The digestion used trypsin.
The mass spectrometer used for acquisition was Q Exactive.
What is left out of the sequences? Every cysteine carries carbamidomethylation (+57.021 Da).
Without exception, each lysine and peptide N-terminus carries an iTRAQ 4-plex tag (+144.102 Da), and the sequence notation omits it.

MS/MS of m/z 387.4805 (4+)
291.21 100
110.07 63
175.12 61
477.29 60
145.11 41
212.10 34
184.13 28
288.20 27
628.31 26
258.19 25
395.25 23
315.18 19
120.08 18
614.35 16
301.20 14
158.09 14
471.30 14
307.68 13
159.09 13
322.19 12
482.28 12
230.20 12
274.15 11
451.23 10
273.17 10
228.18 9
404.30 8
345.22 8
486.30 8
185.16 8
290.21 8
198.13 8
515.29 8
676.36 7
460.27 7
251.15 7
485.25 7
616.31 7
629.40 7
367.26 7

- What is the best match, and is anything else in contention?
  LHLTPNIHWK
ID confidence: 95%

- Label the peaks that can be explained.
  110.07,Imm-H
145.11,intact tag
159.09,Imm-W
198.13,b2++
212.10,internal PN
230.20,a1
251.15,internal HL
258.19,b1
291.21,y1
307.68,y3++
367.26,a2
395.25,b2
460.27,y2-NH3
477.29,y2
614.35,y3

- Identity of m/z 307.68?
  At m/z 307.68: y3++, corresponding to the last 3 residues (HWK), charge 2+.

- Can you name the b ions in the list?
  b1 and b2.

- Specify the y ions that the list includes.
  y1, y2 and y3.

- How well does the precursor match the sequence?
  theoretical_mz=387.4829; error=-6.1 ppm.